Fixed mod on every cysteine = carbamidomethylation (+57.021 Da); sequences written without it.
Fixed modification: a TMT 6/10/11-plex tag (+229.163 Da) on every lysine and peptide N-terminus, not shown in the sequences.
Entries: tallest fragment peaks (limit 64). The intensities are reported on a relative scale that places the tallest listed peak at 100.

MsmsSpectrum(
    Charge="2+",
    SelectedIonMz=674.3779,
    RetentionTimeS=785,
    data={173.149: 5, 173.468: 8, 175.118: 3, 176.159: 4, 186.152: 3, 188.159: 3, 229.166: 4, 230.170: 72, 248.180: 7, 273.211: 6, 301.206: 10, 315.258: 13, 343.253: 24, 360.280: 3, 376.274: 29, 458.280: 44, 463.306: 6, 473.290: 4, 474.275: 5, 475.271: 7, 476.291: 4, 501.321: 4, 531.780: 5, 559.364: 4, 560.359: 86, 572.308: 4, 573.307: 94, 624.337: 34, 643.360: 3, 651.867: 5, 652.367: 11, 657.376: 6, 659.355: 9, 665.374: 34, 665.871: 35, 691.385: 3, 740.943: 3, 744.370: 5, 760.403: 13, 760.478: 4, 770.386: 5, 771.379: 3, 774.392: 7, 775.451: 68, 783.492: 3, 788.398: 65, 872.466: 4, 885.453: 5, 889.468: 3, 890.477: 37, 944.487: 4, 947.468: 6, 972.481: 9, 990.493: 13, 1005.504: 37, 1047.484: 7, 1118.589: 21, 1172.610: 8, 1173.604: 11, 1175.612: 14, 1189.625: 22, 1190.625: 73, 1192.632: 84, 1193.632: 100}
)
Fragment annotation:
m/z 376.274: y1 +K
m/z 463.306: y2 +S
m/z 560.359: y3 +P
m/z 775.451: y5 +TN
m/z 890.477: y6 +D
m/z 1005.504: y7 +D
m/z 343.253: b1 +L
m/z 458.280: b2 +D
m/z 573.307: b3 +D
m/z 788.398: b5 +TN
m/z 885.453: b6 +P
m/z 972.481: b7 +S
m/z 657.376: y4-NH3
m/z 872.466: y6-H2O
m/z 770.386: b5-H2O
m/z 315.258: a1
m/z 760.403: a5
m/z 944.487: a7
m/z 665.374: precursor-H2O++
m/z 665.871: precursor-NH3++
m/z 230.170: tag ion
Hits:
1. LDDTNPSK (99%)
Modified residues: only the fixed ones
Elemental formula: C52[13C]8H100N12[15N]2O20
Theoretical neutral mass: 1346.7447 Da
Precursor error: -2.6 ppm
Explained intensity: 56%
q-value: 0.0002
From protein: glutamate--tRNA ligase (CTHT_0024950, G0S5P0)
Residues: 160-167
Taxon: Chaetomium thermophilum
Stretches of unproven order: T4-N5

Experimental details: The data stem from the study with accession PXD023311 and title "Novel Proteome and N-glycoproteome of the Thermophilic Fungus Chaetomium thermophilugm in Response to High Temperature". The sample originates from Thermochaetoides thermophila. Sample details: strain: CGMCC 3.17990; material: mycelium; medium: CCM medium; time: 3 days growth; temperature: 30, 50 and 55 °C mixed in one TMT set; fraction: 9. Cleavage enzyme: trypsin. Recorded with HCD fragmentation (instrument: Q Exactive Plus).